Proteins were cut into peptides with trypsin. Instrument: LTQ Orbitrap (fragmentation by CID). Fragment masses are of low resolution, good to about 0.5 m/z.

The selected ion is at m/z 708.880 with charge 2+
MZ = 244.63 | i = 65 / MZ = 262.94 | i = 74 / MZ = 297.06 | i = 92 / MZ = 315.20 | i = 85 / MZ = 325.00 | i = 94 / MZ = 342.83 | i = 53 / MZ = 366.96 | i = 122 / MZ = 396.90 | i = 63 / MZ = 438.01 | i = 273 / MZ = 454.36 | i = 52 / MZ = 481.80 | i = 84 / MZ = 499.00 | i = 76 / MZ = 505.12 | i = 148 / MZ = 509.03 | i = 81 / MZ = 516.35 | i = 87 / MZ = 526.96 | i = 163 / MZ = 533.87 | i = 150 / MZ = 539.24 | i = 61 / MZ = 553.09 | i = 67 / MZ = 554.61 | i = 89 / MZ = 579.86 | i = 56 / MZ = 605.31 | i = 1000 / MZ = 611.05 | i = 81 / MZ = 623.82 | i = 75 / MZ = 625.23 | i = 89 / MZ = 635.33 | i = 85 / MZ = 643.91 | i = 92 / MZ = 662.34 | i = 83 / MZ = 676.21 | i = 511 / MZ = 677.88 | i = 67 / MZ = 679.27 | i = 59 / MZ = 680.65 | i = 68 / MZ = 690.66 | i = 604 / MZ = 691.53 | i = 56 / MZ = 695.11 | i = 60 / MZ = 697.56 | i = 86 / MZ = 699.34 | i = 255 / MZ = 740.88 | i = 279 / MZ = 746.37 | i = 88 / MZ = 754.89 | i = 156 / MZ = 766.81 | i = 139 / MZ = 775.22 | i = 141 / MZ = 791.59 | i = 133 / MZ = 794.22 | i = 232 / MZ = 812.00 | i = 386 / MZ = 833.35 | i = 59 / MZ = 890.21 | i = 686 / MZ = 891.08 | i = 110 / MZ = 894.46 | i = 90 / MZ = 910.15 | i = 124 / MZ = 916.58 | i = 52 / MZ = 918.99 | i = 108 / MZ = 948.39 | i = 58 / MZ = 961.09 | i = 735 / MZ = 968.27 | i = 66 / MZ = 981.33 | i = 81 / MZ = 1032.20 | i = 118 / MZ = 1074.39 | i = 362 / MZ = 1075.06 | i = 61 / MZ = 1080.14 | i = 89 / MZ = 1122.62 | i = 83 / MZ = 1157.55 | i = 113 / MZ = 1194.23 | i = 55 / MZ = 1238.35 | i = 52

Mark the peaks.
y5 at 605.31, y6 at 676.21, y7 at 775.22, y8 at 890.21, y9 at 961.09, y10 at 1074.39, b4 at 342.83, b6 at 526.96, b9 at 812.00, b12 at 1157.55, b4-H2O at 325.00, b5-H2O at 438.01, b6-H2O at 509.03, b9-H2O at 794.22, a6 at 499.00, y8 13C at 891.08

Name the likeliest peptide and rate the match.
EGGVLADVAPTM[Oxidation]LK
Match confidence: secure

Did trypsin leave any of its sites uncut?
Missed sites: 0.

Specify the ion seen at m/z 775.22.
The peak at m/z 775.22 belongs to y7, i.e. the last 7 residues (VAPTMLK), charge 1+.

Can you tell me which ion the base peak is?
The peak at m/z 605.31 is y5: the last 5 residues (PTMLK), charge 1+.